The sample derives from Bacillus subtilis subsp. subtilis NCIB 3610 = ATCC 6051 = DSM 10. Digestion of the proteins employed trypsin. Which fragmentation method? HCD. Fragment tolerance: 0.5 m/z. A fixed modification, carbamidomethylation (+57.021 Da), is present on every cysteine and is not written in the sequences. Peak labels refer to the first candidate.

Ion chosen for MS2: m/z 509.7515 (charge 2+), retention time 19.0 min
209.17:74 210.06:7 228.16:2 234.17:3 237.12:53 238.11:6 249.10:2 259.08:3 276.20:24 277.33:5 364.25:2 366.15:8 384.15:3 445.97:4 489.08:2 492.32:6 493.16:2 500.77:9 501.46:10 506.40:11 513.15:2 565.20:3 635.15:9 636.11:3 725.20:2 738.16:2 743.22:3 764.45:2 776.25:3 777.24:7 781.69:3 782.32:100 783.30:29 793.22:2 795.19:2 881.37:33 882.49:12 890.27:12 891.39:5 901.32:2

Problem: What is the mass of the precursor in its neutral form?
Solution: Applying (m/z − 1.00728) × 2 yields 1017.488 Da.

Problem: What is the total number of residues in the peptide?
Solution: Length: 8 residues.

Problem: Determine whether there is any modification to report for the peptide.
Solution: No, none to report.

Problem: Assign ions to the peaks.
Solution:
y2 +TR	276.20
y4 +TE	506.40
y5 +E	635.15
y6 +F	782.32
y7 +V	881.37
b2 +HV	237.12
b3 +F	384.15
b4 +E	513.15
b6 +TE	743.22
y2-NH3	259.08
y6-H2O	764.45
b3-H2O	366.15
b6-H2O	725.20
a2	209.17
precursor-H2O^2	500.77
precursor-NH3^2	501.46
y5 isotope	636.11
y6 isotope	783.30
y7 isotope	882.49

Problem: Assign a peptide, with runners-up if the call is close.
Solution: HVFETETR
Conf.: 99%

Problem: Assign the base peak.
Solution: The ion y6 accounts for m/z 782.32: the last 6 residues (FETETR), charge 1+.

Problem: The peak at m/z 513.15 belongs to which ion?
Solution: At m/z 513.15: b4, corresponding to the first 4 residues (HVFE), charge 1+.